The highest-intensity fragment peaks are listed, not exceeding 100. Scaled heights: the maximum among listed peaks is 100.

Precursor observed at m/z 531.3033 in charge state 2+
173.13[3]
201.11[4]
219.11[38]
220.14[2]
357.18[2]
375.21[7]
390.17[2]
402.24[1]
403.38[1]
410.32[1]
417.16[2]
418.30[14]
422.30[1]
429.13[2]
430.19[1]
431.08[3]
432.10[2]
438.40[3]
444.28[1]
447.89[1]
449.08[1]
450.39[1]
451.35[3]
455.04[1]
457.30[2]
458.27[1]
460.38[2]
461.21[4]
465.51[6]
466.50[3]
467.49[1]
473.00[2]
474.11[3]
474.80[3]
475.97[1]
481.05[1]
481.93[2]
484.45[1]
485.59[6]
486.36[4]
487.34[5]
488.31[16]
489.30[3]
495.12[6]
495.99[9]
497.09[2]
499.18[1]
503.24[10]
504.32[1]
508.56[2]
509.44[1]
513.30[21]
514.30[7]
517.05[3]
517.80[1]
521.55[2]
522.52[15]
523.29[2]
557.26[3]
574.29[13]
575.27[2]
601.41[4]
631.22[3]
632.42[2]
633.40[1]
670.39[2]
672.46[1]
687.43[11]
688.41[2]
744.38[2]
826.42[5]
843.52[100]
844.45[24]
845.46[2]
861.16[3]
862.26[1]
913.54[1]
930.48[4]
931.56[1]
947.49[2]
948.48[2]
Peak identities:
y3	375.21
y4	488.31
y5	601.41
y8	948.48
y8^2+	474.80
b4	461.21
b5	574.29
b6	687.43
y8-H2O	930.48
p-H2O^2+	522.52
y4 isotope	489.30
b5 isotope	575.27
Top hit: [Acetyl]-APYSLLVTR
Chance of being right: 0.98
Other contenders: -
Elemental formula: C49H80N12O14; Calculated monoisotopic mass: 1060.5917 Da; Precursor mass error: +0.3 ppm; Bond coverage: 4 of 8; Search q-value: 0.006; Source protein: Aconitate hydratase, mitochondrial (ACO2, Q99798); Taxon: Homo sapiens

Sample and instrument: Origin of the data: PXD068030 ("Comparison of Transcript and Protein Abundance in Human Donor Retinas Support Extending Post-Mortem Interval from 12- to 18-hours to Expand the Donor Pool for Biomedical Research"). The sample derives from Homo sapiens. Sample conditions: material: retina (macular punch inferior to fovea); mixed in multiplex: post-mortem interval 12 h and 18 h, 7 donors; fraction: high pH fraction 23% acetonitrile. The proteins were cleaved with trypsin. Run on Orbitrap Eclipse, fragmented with CID. Fragment m/z values are accurate only to about 0.5.